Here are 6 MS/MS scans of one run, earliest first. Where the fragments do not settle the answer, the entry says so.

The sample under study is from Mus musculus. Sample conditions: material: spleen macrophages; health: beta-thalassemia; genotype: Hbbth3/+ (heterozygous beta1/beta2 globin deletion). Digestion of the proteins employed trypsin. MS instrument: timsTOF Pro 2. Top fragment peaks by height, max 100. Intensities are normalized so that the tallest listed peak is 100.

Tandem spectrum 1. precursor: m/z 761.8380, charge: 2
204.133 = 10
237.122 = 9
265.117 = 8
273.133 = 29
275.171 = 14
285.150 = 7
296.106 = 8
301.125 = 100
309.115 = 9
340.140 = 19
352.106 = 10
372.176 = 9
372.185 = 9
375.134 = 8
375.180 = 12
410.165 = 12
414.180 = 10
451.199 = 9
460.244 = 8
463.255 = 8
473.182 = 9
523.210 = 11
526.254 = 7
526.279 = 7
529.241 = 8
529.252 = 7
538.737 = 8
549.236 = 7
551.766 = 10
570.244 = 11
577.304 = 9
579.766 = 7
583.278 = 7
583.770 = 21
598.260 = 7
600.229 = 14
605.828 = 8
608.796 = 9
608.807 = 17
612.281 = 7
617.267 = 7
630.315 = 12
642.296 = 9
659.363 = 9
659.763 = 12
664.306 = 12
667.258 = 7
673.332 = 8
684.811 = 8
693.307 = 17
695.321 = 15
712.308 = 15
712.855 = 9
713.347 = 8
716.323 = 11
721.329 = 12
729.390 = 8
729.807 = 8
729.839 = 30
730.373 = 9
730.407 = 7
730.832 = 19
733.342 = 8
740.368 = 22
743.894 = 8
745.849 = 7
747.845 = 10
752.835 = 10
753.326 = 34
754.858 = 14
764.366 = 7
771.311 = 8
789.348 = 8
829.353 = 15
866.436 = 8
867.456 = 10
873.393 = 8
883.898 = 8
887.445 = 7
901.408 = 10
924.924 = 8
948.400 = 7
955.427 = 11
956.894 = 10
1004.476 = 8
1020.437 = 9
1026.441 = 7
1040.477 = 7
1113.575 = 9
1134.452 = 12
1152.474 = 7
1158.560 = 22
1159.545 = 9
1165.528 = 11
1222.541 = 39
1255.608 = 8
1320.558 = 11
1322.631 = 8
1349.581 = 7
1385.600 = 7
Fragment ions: 204.13: y2 +GK | 275.17: y3 +A | 460.24: y5 +AN | 1165.53: y11 | 583.28: y11++ | 1222.54: y12 +G | 1385.60: y13 +Y | 693.31: y13++ | 301.13: b2 +HY | 829.35: b7 | 1134.45: b10 +SM[Oxidation]A | 372.19: y4-NH3 | 630.32: y7-CH4SO | 1004.48: y10-CH4SO | 684.81: y13-NH3++ | 340.14: b3-H2O | 523.21: b9-H2O++ | 273.13: a2 | 729.84: precursor-CH4SO++ | 752.84: precursor-H2O++ | 753.33: precursor-NH3++
Best match: HYGPGW[Dioxidation]VSM[Oxidation]ANAGK
Certainty: likely
Other candidates: HYGP[Oxidation]GW[Dioxidation]VSMANAGK [long shot]
Positional isomers that this scan does not fully resolve.

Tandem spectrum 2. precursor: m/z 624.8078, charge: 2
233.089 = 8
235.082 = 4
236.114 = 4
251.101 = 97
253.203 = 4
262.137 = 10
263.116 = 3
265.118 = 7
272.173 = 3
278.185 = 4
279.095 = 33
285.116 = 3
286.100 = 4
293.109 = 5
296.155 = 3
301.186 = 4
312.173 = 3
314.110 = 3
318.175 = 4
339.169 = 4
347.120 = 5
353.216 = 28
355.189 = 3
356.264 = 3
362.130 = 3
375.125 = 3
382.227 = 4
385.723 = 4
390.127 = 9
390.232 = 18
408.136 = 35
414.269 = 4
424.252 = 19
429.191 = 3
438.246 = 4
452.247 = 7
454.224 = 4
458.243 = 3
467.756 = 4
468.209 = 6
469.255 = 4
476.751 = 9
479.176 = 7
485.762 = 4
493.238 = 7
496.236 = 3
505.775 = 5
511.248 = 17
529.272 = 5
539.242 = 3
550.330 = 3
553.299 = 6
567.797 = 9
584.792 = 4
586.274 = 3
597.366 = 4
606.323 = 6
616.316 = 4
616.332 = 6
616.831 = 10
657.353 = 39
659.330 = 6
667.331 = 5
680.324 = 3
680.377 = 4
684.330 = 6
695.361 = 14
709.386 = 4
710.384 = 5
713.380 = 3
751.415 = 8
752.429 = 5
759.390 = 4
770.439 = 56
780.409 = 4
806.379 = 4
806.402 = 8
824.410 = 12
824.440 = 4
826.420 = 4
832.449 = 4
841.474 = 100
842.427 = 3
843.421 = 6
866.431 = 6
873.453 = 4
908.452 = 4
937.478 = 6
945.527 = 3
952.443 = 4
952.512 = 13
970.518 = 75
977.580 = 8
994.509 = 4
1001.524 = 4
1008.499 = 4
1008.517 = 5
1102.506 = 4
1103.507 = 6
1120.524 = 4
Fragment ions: 262.14: y2 +DK | 390.23: y3 +K | 657.35: y6 +N[Ammonia-loss]GL | 770.44: y7 +L | 385.72: y7++ | 841.47: y8 +A | 970.52: y9 +E | 485.76: y9++ | 279.10: b2 +DY | 408.14: b3 +E | 479.18: b4 +A | 1102.51: b10 | 752.43: y7-H2O | 824.44: y8-NH3 | 952.51: y9-H2O | 476.75: y9-H2O++ | 390.13: b3-H2O | 251.10: a2 | 265.12: YE-CO internal | 293.11: YE internal | 1103.51: b10 13C
Best match: DYEALN[Ammonia-loss]GLKDK
Certainty: likely

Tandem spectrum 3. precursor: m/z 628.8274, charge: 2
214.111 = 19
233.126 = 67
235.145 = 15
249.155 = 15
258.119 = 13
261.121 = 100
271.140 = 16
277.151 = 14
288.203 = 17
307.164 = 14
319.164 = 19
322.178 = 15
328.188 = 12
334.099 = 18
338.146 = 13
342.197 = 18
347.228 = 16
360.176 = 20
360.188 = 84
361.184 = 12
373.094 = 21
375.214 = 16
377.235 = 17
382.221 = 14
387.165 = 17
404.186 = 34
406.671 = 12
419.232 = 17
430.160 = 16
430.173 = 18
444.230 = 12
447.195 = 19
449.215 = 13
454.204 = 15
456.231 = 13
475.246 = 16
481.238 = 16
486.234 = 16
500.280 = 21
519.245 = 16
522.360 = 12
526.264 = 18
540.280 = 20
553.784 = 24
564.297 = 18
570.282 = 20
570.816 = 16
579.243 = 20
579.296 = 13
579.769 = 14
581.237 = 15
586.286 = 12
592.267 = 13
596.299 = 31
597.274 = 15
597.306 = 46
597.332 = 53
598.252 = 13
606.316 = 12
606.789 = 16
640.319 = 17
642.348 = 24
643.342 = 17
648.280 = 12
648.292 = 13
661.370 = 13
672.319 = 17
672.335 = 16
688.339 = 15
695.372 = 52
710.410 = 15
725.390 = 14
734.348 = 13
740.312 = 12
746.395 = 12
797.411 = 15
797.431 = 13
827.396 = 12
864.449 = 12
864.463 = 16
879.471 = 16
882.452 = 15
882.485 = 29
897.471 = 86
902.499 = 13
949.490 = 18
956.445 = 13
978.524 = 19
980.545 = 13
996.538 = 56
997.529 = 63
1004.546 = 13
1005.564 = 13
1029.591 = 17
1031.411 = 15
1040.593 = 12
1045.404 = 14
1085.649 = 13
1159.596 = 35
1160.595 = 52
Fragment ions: 596.30: y6 | 695.37: y7 +V | 897.47: y9 +TT | 996.54: y10 +V | 1159.60: y11 +Y | 261.12: b2 +PY | 360.19: b3 +V | 277.15: y2-NH3 | 879.47: y9-H2O | 978.52: y10-H2O | 643.34: b6-H2O | 233.13: a2
Best match: PYVTTVGGTSFK
Certainty: likely

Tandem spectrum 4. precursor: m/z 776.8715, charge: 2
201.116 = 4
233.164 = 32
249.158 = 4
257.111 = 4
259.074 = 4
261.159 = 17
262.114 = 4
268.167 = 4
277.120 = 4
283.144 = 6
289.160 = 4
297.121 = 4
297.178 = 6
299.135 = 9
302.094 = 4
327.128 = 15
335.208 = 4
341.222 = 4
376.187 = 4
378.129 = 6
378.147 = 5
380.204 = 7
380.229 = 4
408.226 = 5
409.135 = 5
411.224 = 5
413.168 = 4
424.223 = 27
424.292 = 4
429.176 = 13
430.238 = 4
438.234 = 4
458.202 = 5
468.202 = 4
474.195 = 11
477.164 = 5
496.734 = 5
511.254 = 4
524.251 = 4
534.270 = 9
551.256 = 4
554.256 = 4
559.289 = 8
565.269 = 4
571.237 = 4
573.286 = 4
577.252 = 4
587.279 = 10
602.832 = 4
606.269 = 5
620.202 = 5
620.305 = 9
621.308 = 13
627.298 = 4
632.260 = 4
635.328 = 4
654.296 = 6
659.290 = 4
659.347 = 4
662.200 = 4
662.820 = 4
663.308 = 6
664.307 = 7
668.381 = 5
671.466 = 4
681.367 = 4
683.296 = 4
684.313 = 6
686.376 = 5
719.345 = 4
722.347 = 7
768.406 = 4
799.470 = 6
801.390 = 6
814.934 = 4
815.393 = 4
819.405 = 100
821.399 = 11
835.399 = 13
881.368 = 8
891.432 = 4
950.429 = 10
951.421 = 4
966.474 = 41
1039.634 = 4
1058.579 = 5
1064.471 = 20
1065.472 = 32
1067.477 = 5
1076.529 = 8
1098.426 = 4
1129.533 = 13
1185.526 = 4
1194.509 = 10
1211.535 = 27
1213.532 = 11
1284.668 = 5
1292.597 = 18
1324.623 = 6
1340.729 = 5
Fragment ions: 534.27: y5 | 621.31: y6 +S | 722.35: y7 +T | 819.41: y8 +P | 966.47: y9 +F | 1129.53: y10 +Y | 565.27: y10++ | 1292.60: y11 +Y | 261.16: b2 +FI | 424.22: b3 +Y | 587.28: b4 +Y | 801.39: y8-H2O | 233.16: a2 | 559.29: a4
Best match: FIYYFPTSGGC[Carbamidomethyl]IK
Certainty: near certain

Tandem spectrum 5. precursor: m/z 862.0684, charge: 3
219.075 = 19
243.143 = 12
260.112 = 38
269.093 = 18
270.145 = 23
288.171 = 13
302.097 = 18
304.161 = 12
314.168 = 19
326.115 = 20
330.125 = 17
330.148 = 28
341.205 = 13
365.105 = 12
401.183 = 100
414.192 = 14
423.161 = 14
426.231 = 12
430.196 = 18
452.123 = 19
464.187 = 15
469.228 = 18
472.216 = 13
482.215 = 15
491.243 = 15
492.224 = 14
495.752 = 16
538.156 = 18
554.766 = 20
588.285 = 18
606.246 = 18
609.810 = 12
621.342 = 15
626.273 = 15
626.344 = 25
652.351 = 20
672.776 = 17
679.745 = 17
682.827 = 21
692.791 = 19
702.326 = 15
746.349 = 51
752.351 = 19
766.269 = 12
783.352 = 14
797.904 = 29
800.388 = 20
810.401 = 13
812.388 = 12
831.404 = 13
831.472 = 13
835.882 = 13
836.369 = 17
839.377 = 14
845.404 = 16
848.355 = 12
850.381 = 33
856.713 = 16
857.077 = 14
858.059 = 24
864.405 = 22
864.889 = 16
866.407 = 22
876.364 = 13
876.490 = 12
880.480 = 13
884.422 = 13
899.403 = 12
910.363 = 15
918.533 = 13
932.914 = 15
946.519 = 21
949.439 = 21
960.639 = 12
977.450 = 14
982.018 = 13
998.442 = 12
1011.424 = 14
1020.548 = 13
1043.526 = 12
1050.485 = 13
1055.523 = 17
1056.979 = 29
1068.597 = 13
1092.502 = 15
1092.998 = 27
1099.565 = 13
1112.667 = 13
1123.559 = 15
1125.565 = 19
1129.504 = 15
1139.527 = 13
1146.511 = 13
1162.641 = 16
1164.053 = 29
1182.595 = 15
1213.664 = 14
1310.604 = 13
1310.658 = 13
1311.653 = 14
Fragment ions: 491.24: y4 | 884.42: y8 | 1125.57: y11 +AAV | 1310.66: y13 +AN | 835.88: y16++ +C[Carbamidomethyl]EA | 949.44: y18++ +NL | 1056.98: y20++ +TN | 1092.50: y21++ +A | 752.35: y22+++ +A | 330.15: b3 +[Formyl]-MVA | 401.18: b4 +A | 472.22: b5 +A | 866.41: y8-H2O | 554.77: y11-NH3++ | 682.83: y14-NH3++ | 783.35: b8-H2O | 1146.51: b23-NH3++ | 1093.00: y21++ 13C | 1311.65: y13 13C
Best match: [Formyl]-MVAAATNNLC[Carbamidomethyl]EAANAAVQGHASQEK
Certainty: toss-up

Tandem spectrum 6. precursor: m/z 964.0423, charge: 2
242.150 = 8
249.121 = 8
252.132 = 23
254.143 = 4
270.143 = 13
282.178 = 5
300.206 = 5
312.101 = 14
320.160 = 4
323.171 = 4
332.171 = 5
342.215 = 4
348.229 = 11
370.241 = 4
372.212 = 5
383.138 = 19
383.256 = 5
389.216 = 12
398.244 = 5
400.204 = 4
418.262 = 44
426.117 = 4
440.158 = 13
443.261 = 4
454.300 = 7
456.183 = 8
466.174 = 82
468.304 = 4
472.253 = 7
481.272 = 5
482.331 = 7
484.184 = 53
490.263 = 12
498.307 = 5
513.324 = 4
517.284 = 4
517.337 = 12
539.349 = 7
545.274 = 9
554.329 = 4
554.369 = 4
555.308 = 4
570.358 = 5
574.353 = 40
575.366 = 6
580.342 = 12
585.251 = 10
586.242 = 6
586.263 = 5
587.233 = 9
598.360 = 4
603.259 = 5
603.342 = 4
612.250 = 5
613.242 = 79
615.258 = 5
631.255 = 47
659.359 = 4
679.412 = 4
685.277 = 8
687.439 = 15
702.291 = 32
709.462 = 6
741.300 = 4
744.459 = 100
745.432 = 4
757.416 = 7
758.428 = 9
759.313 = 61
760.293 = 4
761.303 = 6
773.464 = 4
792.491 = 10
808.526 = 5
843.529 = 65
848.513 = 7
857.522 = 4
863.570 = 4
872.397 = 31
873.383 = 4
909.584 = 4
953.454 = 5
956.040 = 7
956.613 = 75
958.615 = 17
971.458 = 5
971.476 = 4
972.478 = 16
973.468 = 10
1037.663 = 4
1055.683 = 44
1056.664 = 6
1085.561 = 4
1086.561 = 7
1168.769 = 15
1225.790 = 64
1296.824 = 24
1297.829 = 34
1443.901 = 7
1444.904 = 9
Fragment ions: 418.26: y4 | 517.34: y5 +V | 574.35: y6 +G | 687.44: y7 +L | 744.46: y8 +G | 843.53: y9 +V | 956.61: y10 +L | 1055.68: y11 +V | 1168.77: y12 +L | 1225.79: y13 +G | 1296.82: y14 +A | 1443.90: y15 +F | 312.10: b3 +C[Pyro-carbamidomethyl]AP | 383.14: b4 +A | 484.18: b5 +T | 631.26: b6 +F | 702.29: b7 +A | 759.31: b8 +G | 872.40: b9 +L | 971.46: b10 +V | 1037.66: y11-H2O | 848.51: y18-NH3++ | 466.17: b5-H2O | 613.24: b6-H2O | 741.30: b8-H2O | 953.45: b10-H2O | 603.26: a6 | 242.15: AGL internal | 249.12: TF internal | 252.13: PAT-H2O internal | 270.14: PAT internal | 320.16: ATF internal | 389.22: FAGL internal | 545.27: PATFAG internal | 1297.83: y14 13C | 1444.90: y15 13C
Best match: C[Pyro-carbamidomethyl]APATFAGLVLVGLGVATVK
Certainty: likely